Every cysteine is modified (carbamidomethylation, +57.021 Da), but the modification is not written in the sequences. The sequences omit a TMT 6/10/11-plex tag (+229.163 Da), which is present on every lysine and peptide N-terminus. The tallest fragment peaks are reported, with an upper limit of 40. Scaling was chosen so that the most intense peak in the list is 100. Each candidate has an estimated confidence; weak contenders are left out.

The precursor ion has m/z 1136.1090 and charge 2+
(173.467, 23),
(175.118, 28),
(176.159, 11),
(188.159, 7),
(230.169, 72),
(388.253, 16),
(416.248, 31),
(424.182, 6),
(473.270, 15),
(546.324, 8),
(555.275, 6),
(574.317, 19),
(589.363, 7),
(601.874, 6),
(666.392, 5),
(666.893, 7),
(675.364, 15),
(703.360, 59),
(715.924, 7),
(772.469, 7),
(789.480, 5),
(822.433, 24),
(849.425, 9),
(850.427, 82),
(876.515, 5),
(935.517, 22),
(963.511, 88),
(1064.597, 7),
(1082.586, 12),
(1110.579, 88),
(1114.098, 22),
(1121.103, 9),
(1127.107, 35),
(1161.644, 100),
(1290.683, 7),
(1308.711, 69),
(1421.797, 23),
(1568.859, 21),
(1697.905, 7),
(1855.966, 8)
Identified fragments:
  175.118 y1 +R
  589.363 y5
  789.480 y7 +SI
  876.515 y8 +S
  1064.597 y10 +ST
  1161.644 y11 +P
  1308.711 y12 +F
  1421.797 y13 +I
  1568.859 y14 +F
  1697.905 y15 +E
  1855.966 y17 +GT
  416.248 b1 +W
  473.270 b2 +G
  574.317 b3 +T
  703.360 b4 +E
  850.427 b5 +F
  963.511 b6 +I
  1110.579 b7 +F
  388.253 a1
  546.324 a3
  675.364 a4
  822.433 a5
  935.517 a6
  1082.586 a7
  1127.107 p-H2O++
  230.169 whole tag
Possible peptides:
1. WGTEFIFPSTSSISTLIR, probability 99%
PTMs: only the fixed ones | Formula: C103[13C]4H164N23[15N]O30 | Precursor mass error: -5.1 ppm | Share of listed intensity explained: 87% | Protein match: cellulase (CTHT_0055880, G0SC45) | Measured neutral mass: 2270.203 Da | Order not shown by the fragments: S9-T10, S12-I13, S14-I17

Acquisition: The sample originates from Thermochaetoides thermophila. Conditions of this sample: strain: CGMCC 3.17990; material: mycelium; medium: CCM medium; time: 3 days growth; temperature: 30, 50 and 55 °C mixed in one TMT set; fraction: 14. The peptides result from digestion with trypsin. Tandem mass spectra were obtained on Q Exactive Plus by means of HCD fragmentation.